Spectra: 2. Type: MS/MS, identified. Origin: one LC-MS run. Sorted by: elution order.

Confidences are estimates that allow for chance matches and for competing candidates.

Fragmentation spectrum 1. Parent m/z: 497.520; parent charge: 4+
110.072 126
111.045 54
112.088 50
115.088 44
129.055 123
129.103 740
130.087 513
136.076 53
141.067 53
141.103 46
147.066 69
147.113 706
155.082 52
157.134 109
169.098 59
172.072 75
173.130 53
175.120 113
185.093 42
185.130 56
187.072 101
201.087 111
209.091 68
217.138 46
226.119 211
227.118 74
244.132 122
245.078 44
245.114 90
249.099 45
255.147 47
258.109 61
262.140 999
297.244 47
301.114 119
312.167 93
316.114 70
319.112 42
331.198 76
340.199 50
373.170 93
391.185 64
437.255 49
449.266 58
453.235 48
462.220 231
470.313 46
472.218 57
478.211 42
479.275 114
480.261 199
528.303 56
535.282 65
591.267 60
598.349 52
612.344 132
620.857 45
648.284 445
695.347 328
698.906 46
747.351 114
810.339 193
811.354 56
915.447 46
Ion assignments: 147.113 y1 | 262.140 y2 | 391.185 y3 | 462.220 y4 | 591.267 y5 | 648.284 y6 | 747.351 y7 | 915.447 y9 | 620.857 b12^2+ | 698.906 b14^2+ | 129.103 y1-18 | 130.087 y1-17 | 244.132 y2-18 | 245.114 y2-17 | 373.170 y3-18 | 227.118 b2-17 | 528.303 b10-17^2+ | 612.344 b12-17^2+ | 141.103 int(PA-28) | 155.082 int(GP) | 169.098 int(PA) | 187.072 int(GE) | 201.087 int(EA) | 245.078 int(ED) | 258.109 int(GEA) | 316.114 int(AED) | 112.088 imm R-17
Hits:
1) SRGPPRPRPAPAVGEAEDK: very likely, 90%
Theoretical neutral mass: 1986.0395 Da
Protein's organism: Homo sapiens

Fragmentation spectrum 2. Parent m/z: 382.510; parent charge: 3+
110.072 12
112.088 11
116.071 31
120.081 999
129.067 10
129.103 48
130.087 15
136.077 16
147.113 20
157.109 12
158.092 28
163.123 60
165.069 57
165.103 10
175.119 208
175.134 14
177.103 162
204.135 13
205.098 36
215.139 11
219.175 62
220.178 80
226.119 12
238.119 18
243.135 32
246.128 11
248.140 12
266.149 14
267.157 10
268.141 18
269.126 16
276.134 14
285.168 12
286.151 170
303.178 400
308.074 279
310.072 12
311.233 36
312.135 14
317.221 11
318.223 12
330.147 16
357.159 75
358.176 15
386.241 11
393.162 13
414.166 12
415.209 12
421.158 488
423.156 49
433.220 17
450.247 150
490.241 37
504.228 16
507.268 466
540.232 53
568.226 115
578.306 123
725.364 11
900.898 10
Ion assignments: 175.119 y1 | 303.178 y2 | 450.247 y3 | 507.268 y4 | 578.306 y5 | 308.074 b2 | 421.158 b3 | 568.226 b4 | 157.109 y1-18 | 158.092 y1-17 | 285.168 y2-18 | 286.151 y2-17 | 433.220 y3-17 | 490.241 y4-17 | 357.159 b3-64 | 504.228 b4-64 | 393.162 a3 | 540.232 a4 | 129.067 int(AG) | 177.103 int(GF-28) | 205.098 int(GF) | 248.140 int(FQ-28) | 276.134 int(FQ) | 112.088 imm R-17 | 120.081 imm F
Hits:
1) M[Oxidation]C[Carbamidomethyl]LFAGFQR: very likely, 90%
Theoretical neutral mass: 1144.5158 Da
Protein's organism: Homo sapiens

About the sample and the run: In terms of species, the sample is from Homo sapiens. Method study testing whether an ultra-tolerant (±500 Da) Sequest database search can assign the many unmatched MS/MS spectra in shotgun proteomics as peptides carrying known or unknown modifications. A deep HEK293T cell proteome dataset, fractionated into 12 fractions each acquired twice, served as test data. Sample details: strain: HEK293T; material: cells; method: Q Exactive, data-dependent MS/MS. The proteins underwent trypsin digestion. The experiment used HCD for fragmentation.